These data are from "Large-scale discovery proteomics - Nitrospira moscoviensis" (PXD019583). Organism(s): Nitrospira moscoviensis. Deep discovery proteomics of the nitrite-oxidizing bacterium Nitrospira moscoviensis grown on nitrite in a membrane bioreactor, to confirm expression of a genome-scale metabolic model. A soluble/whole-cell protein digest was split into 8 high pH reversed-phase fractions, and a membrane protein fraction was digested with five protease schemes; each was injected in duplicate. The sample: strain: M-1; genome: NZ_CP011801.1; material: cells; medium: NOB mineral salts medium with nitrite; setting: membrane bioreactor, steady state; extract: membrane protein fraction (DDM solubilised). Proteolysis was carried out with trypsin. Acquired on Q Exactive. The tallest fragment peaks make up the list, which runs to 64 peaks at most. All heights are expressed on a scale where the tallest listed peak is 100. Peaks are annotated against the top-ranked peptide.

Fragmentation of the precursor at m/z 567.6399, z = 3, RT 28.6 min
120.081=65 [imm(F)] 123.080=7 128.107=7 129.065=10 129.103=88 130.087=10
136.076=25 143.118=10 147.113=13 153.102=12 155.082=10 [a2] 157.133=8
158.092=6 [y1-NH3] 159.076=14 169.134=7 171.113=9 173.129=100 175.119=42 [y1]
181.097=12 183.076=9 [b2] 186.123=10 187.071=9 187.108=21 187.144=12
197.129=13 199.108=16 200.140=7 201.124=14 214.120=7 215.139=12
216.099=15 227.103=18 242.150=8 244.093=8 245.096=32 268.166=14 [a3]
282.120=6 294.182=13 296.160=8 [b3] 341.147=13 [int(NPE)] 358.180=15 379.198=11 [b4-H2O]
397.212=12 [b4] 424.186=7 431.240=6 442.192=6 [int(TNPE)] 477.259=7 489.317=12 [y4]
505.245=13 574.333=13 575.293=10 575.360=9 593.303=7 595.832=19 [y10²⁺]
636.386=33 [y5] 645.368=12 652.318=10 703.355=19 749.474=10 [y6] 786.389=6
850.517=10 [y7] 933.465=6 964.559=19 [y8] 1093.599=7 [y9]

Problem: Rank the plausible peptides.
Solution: [-17.0265]-QAITNPENTIFSVKR
Posterior probability: 99%

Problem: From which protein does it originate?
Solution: Chaperone protein DnaK (dnaK, A0A0K2GDF1), residues 57 to 71.

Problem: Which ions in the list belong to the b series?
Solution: b2, b3 and b4.